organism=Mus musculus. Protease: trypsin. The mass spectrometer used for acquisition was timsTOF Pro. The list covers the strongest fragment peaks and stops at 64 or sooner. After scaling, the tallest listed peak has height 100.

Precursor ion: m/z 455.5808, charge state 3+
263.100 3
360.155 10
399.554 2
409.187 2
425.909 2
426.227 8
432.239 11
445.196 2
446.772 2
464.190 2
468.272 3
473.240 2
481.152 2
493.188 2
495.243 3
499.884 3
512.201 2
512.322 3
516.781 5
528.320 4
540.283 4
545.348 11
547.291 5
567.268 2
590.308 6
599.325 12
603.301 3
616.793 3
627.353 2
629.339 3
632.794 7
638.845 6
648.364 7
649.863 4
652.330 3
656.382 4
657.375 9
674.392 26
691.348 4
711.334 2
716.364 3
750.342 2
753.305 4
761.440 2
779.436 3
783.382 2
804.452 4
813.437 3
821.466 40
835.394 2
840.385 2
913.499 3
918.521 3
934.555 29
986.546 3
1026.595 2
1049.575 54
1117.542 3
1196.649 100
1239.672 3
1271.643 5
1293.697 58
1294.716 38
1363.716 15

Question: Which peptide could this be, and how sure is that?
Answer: APFDLFENRKK (prob. 99%)

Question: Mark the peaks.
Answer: 360.155 -> int. PFD | 399.554 -> y9+++ | 473.240 -> int. PFDL | 516.781 -> y8-NH3++ | 528.320 -> y4-NH3+ | 545.348 -> y4+ | 590.308 -> y9-NH3++ | 638.845 -> y10-NH3++ | 656.382 -> y5-H2O+ | 657.375 -> y5-NH3+ | 674.392 -> y5+ | 691.348 -> b6+ | 821.466 -> y6+ | 934.555 -> y7+ | 1049.575 -> y8+ | 1196.649 -> y9+ | 1293.697 -> y10+